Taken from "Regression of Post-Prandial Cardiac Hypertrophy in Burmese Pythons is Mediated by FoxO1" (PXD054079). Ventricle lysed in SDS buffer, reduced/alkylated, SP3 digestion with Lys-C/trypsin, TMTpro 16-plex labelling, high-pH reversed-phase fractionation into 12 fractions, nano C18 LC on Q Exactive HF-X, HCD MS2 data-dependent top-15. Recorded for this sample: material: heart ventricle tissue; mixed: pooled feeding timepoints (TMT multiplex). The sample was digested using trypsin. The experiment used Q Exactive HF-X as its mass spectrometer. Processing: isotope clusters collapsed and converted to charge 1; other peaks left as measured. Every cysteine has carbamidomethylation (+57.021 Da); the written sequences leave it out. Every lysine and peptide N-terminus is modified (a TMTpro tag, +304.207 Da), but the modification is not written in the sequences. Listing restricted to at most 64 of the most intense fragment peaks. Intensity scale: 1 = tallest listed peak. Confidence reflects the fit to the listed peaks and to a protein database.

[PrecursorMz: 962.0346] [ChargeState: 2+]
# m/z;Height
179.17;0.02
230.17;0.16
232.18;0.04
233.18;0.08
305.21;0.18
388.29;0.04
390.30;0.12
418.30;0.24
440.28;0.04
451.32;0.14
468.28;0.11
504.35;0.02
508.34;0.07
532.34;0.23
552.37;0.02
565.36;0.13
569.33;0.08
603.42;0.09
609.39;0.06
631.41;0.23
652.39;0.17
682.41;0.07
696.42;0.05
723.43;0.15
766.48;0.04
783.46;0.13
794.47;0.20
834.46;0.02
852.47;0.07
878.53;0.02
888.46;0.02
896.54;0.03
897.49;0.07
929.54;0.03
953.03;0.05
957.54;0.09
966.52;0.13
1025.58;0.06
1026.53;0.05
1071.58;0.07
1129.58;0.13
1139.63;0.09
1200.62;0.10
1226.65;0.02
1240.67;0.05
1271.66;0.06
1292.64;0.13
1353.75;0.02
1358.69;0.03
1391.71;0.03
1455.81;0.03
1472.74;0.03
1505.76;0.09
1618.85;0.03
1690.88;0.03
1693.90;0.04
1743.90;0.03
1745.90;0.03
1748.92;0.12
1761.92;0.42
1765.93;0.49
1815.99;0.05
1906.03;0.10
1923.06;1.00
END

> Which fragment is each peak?
451.32 y1, 508.34 y2, 565.36 y3, 652.39 y4, 723.43 y5, 852.47 y6, 966.52 y7, 1129.58 y8, 1292.64 y9, 1391.71 y10, 1505.76 y11, 418.30 b1, 532.34 b2, 631.41 b3, 794.47 b4, 957.54 b5, 1071.58 b6, 1200.62 b7, 1271.66 b8, 1358.69 b9, 1472.74 b11, 834.46 y6-18, 390.30 a1, 504.35 a2, 603.42 a3, 766.48 a4, 929.54 a5, 953.03 prec-18^2, 1923.06 prec, 305.21 intact tag

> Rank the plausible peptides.
INVYYNEASGGK
Match confidence: very likely

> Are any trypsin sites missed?
None were missed.

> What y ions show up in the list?
y1, y2, y3, y4, y5, y6, y7, y8, y9, y10 and y11.